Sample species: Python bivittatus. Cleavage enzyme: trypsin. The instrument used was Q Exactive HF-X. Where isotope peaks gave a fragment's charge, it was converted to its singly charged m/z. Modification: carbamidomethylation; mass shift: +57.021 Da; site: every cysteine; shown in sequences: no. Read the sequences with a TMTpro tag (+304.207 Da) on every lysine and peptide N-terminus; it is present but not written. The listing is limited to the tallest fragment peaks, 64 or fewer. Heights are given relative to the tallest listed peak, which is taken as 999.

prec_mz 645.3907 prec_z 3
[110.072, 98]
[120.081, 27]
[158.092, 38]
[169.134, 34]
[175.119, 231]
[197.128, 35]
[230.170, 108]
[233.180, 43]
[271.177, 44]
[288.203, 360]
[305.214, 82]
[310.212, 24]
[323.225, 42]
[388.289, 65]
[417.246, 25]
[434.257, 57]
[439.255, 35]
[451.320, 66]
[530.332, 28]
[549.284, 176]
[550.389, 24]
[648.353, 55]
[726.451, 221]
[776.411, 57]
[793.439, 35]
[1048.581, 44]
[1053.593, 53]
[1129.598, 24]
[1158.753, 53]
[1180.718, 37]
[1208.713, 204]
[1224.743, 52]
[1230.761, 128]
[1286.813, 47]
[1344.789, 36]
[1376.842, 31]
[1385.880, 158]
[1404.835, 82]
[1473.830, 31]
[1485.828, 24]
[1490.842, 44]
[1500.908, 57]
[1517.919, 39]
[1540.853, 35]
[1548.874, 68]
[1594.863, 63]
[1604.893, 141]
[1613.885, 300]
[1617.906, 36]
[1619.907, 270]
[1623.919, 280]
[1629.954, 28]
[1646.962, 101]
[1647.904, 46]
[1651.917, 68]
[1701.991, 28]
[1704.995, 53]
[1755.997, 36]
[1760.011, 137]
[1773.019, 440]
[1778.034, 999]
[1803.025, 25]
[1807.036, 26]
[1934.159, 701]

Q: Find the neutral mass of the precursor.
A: By the relation M = (m/z − 1.00728) × 3, M is 1933.150 Da.

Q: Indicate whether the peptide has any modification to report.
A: Modifications to report: none.

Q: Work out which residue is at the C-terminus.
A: Arginine, R.

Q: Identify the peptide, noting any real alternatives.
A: EDVQKPVLELR - 0.99

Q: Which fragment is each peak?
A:
- 158.092: y1-NH3
- 175.119: y1
- 271.177: y2-NH3
- 288.203: y2
- 305.214: intact tag
- 310.212: internal-PVL
- 417.246: y3
- 434.257: b1
- 439.255: internal-PVLE
- 530.332: y4
- 549.284: b2
- 648.353: b3
- 726.451: y6
- 776.411: b4
- 1158.753: y7
- 1180.718: a5
- 1208.713: b5
- 1286.813: y8
- 1376.842: a7
- 1385.880: y9
- 1404.835: b7
- 1500.908: y10
- 1517.919: b8
- 1646.962: b9
- 1934.159: precursor

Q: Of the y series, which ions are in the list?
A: y1, y2, y3, y4, y6, y7, y8, y9 and y10.

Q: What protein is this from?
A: Titin (TTN, A0A9F5I8Y1), residues 17491 to 17501.

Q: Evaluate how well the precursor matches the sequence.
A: theoretical_mz=645.3904; error=+0.5 ppm.

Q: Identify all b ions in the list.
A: b1, b2, b3, b4, b5, b7, b8 and b9.